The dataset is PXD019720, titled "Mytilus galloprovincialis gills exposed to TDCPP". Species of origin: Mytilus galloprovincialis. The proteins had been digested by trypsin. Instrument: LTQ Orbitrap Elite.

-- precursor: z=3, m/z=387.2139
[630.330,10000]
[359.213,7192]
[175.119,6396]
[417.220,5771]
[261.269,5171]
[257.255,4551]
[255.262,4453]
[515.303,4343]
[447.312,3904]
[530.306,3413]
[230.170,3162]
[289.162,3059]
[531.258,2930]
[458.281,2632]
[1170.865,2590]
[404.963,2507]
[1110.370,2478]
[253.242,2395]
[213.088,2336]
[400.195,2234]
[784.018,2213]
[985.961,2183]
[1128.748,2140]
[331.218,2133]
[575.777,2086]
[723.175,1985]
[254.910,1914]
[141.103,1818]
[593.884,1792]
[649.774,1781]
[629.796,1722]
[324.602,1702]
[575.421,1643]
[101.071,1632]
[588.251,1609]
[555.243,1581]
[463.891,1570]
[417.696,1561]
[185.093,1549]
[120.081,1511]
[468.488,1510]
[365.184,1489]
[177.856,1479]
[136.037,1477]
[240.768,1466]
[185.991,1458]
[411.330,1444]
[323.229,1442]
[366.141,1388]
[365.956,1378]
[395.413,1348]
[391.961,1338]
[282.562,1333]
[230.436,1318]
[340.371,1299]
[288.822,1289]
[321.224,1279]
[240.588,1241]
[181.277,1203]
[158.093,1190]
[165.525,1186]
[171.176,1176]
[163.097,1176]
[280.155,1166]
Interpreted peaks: 101.071 imm. Q, 158.093 y1-NH3+, 175.119 y1+, 230.170 cleaved tag, 289.162 y2+, 331.218 a1+, 359.213 b1+, 400.195 y3-NH3+, 417.220 y3+, 458.281 b2+, 515.303 b3+, 530.306 y4+, 630.330 b4+
Best match: [TMT6plex]-EVGDLQNR, 99%
PTMs: a TMT 6/10/11-plex tag on the N-terminus | Calculated monoisotopic mass: 1158.6196 Da | Error: +0.2 ppm | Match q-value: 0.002 | Taxon: Mytilus galloprovincialis | Measured neutral mass: 1158.620 Da